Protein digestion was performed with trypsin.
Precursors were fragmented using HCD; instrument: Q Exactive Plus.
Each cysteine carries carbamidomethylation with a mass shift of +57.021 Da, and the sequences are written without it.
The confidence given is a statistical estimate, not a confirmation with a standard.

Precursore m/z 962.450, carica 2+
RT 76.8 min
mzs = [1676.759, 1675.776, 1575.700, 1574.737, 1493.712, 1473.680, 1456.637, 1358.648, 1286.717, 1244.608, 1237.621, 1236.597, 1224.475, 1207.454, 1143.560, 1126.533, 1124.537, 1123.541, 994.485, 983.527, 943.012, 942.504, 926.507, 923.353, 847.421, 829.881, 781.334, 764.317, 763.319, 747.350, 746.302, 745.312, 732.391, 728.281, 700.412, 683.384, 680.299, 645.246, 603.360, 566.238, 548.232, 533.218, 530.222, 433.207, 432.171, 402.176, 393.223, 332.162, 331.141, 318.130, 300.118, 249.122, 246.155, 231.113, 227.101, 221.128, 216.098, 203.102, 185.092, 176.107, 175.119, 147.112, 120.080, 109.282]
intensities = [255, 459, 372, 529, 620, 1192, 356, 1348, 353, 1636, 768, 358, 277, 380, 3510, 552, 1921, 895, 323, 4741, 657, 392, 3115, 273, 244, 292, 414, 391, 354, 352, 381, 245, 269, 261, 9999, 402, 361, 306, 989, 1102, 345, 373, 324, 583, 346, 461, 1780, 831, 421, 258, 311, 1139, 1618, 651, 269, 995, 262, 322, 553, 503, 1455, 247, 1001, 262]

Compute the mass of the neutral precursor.
From (m/z − 1.00728) × 2 we get 1922.885 Da.

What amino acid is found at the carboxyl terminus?
Arginine, i.e. R.

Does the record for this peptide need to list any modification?
No.

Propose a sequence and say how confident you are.
FTTTDNTCGPEPPLFAR
Estimated confidence: 99%
Lower-ranked matches: none in contention

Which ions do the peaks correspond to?
imm. F (120.080) | y1 (175.119) | internal TT-18 (185.092) | internal TT (203.102) | internal NT (216.098) | a2 (221.128) | internal PE (227.101) | b2-18 (231.113) | y2 (246.155) | b2 (249.122) | internal TTD-18 (300.118) | internal TTD (318.130) | b3-18 (332.162) | y3 (393.223) | internal TTDN (432.171) | b4-18 (433.207) | b5-18 (548.232) | y5 (603.360) | y6-17 (683.384) | y6 (700.412) | b7-18 (763.319) | b7 (781.334) | y15-17^2 (829.881) | b8-18 (923.353) | y8 (926.507) | y9 (983.527) | y10-17 (1126.533) | y10 (1143.560) | b11-17 (1207.454) | b11 (1224.475) | y11 (1244.608) | y12 (1358.648) | y13-17 (1456.637) | y13 (1473.680) | y14 (1574.737) | y15 (1675.776)

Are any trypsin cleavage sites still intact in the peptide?
No missed sites.

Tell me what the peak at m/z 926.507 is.
You are looking at y8 at m/z 926.507, which corresponds to the last 8 residues (PEPPLFAR), charge 1+.

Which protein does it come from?
VDE lipocalin domain-containing protein (AXG93_2024s1050, A0A176VKS1), residues 408 to 424.

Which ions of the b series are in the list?
b2, b7 and b11.